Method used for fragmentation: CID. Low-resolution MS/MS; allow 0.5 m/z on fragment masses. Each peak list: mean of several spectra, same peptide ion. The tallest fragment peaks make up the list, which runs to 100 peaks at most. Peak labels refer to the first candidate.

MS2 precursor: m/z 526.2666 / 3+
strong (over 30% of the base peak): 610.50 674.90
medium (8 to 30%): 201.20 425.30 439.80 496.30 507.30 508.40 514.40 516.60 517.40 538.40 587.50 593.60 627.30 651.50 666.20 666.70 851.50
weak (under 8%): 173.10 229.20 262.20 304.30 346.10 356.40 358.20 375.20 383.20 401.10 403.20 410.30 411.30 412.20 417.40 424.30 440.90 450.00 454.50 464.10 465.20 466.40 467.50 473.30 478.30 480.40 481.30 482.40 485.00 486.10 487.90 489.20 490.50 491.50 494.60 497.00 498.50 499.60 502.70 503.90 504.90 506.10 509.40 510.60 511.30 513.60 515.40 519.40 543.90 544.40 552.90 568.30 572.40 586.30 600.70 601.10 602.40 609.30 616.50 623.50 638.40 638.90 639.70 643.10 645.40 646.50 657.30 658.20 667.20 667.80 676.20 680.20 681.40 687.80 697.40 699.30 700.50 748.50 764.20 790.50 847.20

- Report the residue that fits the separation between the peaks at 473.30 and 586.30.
  Measured gap 113.00 versus residue mass 113.08: a match to leucine or isoleucine (L/I).

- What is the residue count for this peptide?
  Its length is 15 residues.

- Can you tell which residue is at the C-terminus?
  It is lysine (K).

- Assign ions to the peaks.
  262.20 y2 +DK
411.30 y8^2+
439.80 y9^2+ +G
496.30 y10^2+ +L
552.90 y11^2+ +I
610.50 y12^2+ +D
674.90 y13^2+ +E
229.20 b2 +DL
358.20 b3 +E
473.30 b4 +D
586.30 b5 +I
699.30 b6 +L
201.20 a2

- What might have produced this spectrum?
  DLEDILGGGGYKPDK (confident)

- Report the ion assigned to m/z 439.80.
  Peak at m/z 439.80, assigned y9^2+: the last 9 residues (GGGGYKPDK), charge 2+.

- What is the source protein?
  CD99 antigen-like protein 2 (Cd99l2, Q8R1R5), residues 123 to 137.

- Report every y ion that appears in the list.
  y2, y8, y9, y10, y11, y12 and y13.

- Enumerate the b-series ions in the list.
  b2, b3, b4, b5 and b6.